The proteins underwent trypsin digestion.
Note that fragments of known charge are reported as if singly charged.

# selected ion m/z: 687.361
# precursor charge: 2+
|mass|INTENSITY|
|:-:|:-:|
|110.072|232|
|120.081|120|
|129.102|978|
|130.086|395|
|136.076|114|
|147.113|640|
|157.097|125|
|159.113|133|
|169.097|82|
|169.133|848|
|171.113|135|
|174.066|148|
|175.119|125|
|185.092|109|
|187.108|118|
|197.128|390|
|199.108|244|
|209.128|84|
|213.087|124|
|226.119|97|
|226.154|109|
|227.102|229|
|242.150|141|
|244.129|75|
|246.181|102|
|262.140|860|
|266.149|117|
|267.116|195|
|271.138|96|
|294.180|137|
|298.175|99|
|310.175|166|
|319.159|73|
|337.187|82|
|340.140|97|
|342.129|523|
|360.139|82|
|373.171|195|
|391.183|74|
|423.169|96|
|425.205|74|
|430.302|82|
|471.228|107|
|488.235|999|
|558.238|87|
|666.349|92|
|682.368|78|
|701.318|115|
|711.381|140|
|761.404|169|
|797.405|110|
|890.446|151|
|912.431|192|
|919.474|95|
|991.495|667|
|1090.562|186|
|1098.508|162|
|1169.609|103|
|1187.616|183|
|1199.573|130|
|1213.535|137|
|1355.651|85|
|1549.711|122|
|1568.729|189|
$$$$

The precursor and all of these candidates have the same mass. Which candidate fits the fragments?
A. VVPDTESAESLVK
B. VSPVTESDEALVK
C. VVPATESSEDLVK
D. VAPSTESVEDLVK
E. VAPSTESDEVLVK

The answer is VSPVTESDEALVK, option B. Matched fragment ions of the b and y series: 2 for A, 9 for B, 2 for C, 3 for D and 3 for E.

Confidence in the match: confident
Peak identities:
129.102  y1-H2O
130.086  y1-NH3
147.113  y1
159.113  a2
169.097  b2-H2O
187.108  b2
246.181  y2
266.149  b3-H2O
298.175  internal PVT
430.302  y4
761.404  y7
890.446  y8
991.495  y9
1090.562  y10
1169.609  y11-H2O
1187.616  y11